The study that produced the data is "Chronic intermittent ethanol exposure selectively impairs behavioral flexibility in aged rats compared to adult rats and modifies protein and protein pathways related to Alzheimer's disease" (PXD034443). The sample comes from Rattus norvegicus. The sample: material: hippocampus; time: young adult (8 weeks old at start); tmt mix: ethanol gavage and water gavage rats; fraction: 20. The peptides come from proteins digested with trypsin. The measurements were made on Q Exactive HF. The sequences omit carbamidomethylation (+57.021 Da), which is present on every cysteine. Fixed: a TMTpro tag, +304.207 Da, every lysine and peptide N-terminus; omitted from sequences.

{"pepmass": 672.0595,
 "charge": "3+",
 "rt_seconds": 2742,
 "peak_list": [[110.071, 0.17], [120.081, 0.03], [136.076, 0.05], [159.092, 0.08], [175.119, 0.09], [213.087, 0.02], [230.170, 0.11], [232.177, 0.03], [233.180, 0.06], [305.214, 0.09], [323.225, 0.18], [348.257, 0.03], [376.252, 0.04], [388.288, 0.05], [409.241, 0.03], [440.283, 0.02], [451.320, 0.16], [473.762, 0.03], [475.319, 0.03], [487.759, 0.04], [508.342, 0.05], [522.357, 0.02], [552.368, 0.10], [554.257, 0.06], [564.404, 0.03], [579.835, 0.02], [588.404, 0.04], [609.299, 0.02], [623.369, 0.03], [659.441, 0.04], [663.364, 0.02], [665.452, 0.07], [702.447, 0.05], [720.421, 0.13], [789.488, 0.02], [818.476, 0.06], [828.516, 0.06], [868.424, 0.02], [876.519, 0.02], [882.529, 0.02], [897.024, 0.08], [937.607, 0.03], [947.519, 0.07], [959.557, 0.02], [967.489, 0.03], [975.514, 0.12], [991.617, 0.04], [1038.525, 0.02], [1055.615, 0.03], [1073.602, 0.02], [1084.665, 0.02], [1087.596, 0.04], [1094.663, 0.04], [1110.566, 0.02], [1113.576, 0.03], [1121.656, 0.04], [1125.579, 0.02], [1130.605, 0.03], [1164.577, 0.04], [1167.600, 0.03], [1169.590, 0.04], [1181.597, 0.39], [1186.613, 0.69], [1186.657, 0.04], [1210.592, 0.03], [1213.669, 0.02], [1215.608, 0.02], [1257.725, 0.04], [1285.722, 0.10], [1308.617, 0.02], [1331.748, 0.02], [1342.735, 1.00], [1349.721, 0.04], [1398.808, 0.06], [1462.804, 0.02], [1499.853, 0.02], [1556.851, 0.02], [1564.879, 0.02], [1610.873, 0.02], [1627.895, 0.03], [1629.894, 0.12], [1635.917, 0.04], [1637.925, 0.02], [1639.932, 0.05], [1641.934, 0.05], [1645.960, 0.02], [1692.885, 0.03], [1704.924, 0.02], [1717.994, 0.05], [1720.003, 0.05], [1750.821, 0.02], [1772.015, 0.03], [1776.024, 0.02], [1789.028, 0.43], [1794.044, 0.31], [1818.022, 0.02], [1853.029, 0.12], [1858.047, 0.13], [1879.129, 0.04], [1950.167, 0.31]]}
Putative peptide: KGM[+15.9949]NMYLTK
Reliability: 0.90
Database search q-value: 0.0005
Protein match: Aminopeptidase (Npepps, F1M9V7)
Position in protein: 460-468
Protein's organism: Rattus norvegicus
Measured neutral mass: 2013.157 Da
Peak labels: Y immonium 136.076, tag ion 305.214, y1+ 451.320, y2+ 552.368, y3+ 665.452, y4+ 828.516, y5+ 959.557, b4-CH4SO+ 991.617, b4+ 1055.615, y6+ 1073.602, b5+ 1186.657, b6-CH4SO+ 1285.722, b6+ 1349.721, b7-CH4SO+ 1398.808, b7+ 1462.804, b8-CH4SO+ 1499.853